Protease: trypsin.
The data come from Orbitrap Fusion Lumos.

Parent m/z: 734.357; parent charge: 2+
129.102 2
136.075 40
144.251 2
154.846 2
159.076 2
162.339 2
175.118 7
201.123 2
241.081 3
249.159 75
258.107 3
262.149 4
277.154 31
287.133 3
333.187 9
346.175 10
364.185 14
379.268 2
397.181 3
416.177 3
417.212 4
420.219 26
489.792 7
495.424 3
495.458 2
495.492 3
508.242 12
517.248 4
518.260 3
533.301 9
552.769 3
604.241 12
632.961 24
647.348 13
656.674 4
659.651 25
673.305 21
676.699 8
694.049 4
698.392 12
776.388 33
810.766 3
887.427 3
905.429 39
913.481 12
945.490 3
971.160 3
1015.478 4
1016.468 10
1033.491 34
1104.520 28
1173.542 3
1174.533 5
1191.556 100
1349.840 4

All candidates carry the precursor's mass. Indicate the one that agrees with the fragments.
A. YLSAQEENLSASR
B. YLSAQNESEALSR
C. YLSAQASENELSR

A, sequence YLSAQEENLSASR.

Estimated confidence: firm, 99%
Fragment ions:
immonium Y 136.075
int. SA 159.076
y1 175.118
int. LS 201.123
a2 249.159
int. QE 258.107
y2 262.149
b2 277.154
int. SAQ 287.133
y3 333.187
b3-H2O 346.175
b3 364.185
int. SAQE 416.177
b4-H2O 417.212
y4 420.219
y9-H2O 2+ 508.242
y9 2+ 517.248
y5 533.301
y10 2+ 552.769
y6 647.348
y7 776.388
y8-H2O 887.427
y8 905.429
y9-H2O 1015.478
y9-NH3 1016.468
y9 1033.491
y10 1104.520
y11-H2O 1173.542
y11-NH3 1174.533
y11 1191.556